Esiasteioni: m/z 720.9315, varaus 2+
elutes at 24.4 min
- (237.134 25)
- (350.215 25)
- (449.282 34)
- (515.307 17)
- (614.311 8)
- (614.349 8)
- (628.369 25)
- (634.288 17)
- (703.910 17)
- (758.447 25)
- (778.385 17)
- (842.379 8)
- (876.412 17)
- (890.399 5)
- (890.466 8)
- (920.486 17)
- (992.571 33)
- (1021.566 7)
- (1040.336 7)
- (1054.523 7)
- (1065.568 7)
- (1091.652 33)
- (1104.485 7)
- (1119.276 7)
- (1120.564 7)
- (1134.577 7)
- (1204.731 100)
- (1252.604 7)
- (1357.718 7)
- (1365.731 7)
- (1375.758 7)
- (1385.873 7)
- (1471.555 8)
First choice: VHLVAIDIFTGKK, 90%
Mods: none; Calculated mass: 1439.8500 Da; Bond coverage: 3 of 12; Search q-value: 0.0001; Precursor neutral mass: 1439.848 Da; Residues the ladder does not order: V1-H2, A5-K13
Assignments: y9 992.571 | y10 +V 1091.652 | y11 +L 1204.731 | b2 +VH 237.134 | b3 +L 350.215 | b4 +V 449.282

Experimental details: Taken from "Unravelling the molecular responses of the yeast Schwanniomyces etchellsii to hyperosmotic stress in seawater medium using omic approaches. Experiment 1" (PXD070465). The sample: organism: Schwanniomyces etchellsii; strain: CECT 11406; material: yeast cells. Proteins were digested with trypsin. The instrument in this experiment was TripleTOF 6600+.